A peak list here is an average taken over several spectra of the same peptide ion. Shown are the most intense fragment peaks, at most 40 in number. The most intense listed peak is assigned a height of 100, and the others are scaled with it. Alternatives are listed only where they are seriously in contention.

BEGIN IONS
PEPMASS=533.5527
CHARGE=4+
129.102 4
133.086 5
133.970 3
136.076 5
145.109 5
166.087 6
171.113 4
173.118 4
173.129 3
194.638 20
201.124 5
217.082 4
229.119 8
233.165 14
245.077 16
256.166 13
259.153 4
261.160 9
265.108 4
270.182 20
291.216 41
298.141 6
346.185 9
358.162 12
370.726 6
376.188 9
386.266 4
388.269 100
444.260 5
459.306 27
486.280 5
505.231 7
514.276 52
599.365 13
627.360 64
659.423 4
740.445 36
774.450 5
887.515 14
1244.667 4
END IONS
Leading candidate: [iTRAQ4plex]-NSPAIIFIDEIDSIAPK[iTRAQ4plex] (very high, 99%)
Mods: an iTRAQ 4-plex tag on the N-terminus and an iTRAQ 4-plex tag on K17
Matched intensity: 85%
What each peak is: intact tag (145.109), SI-CO internal (173.129), y2²⁺ (194.638), SI internal (201.124), DE-CO internal (217.082), ID internal (229.119), IF-CO internal (233.165), DE internal (245.077), b1 (259.153), IF internal (261.160), y1 (291.216), b2 (346.185), IDE internal (358.162), FID internal (376.188), y2 (388.269), y3 (459.306), a4 (486.280), FIDE internal (505.231), b4 (514.276), a5 (599.365), b5 (627.360), y5 (659.423), b6 (740.445), y6 (774.450), b7 (887.515), b10 (1244.667)

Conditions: Organism(s): Plasmodium falciparum. Note that fragmentation was by HCD.